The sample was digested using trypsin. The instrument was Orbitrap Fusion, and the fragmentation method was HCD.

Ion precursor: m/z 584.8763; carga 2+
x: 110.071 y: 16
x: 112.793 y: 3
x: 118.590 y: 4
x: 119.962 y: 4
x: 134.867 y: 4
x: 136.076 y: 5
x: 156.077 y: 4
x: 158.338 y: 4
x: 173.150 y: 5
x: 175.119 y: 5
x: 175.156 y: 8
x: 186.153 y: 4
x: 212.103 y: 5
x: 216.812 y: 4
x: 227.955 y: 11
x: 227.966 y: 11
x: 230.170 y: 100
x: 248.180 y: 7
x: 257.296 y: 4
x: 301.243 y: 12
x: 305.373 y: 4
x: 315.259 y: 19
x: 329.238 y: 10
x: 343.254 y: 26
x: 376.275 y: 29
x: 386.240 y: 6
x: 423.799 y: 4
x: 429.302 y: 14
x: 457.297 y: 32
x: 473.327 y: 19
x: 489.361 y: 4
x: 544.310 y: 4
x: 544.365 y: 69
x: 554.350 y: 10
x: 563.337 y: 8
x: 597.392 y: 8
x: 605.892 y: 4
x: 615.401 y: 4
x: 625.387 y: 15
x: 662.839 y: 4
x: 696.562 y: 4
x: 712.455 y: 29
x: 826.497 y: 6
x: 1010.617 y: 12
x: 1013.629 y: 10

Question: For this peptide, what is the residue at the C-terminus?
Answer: Lysine (K)

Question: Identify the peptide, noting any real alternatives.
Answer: [TMT6plex]-LNPAPAK[TMT6plex]
Estimated probability: 99%

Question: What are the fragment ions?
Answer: internal-NP at 212.103; whole tag at 230.170; a1 at 315.259; b1 at 343.254; y1 at 376.275; a2 at 429.302; b2 at 457.297; y3 at 544.365; b3 at 554.350; y4-H2O at 597.392; y4 at 615.401; b4 at 625.387; y5 at 712.455; y6 at 826.497

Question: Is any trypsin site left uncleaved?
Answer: No missed cleavages.

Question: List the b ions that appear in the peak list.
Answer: b1, b2, b3 and b4.

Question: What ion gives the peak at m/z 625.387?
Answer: m/z: 625.387 | Ion: b4 | Description: the first 4 residues (LNPA), charge 1+

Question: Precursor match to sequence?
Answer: Since the calculated m/z is 584.8763, the error works out to -0.1 ppm.